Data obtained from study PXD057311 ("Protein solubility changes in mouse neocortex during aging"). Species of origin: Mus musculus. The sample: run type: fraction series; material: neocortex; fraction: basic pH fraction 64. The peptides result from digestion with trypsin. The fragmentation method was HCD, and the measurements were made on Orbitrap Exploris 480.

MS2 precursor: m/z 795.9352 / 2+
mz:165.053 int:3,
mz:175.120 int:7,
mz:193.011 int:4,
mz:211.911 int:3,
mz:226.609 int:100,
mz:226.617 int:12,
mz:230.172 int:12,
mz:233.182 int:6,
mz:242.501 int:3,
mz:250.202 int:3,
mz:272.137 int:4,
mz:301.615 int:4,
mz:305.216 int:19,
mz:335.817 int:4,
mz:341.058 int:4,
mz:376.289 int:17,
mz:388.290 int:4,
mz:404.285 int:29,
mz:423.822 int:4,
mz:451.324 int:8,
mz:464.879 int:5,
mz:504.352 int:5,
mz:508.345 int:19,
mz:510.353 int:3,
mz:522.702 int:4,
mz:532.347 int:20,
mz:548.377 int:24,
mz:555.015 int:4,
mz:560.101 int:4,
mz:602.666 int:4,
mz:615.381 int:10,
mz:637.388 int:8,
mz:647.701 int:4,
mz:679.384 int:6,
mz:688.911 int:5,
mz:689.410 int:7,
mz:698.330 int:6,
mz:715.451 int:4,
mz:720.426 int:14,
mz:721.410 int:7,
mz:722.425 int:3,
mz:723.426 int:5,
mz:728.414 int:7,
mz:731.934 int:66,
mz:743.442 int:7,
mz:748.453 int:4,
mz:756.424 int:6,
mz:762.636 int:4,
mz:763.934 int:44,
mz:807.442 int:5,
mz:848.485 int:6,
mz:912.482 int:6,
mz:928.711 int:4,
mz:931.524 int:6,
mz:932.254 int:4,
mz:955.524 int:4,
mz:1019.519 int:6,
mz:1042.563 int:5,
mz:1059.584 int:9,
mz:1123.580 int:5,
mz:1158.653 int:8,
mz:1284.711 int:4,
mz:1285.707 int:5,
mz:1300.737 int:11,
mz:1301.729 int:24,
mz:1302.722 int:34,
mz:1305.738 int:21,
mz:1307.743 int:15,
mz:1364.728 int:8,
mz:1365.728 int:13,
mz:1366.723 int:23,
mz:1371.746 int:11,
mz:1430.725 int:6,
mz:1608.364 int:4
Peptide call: (tmtpro)-VQM(ox)QM(ox)EGK(tmtpro) (firm)
Formula: C54[13C]14H117N13[15N]4O21S2 | Precursor mass error: +9.8 ppm | Explained intensity: 29% | Bonds covered: 7 of 7 | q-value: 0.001 | Order taken from the database: none
Peak labels: 451.324: y1, 508.345: y2, 637.388: y3, 912.482: y5, 404.285: b1, 532.347: b2, 679.384: b3, 807.442: b4, 720.426: y4-64, 848.485: y5-64, 1123.580: y7-64, 615.381: b3-64, 743.442: b4-64, 1019.519: b6-64, 376.289: a1, 504.352: a2, 763.934: prec-64^2, 305.216: tag ion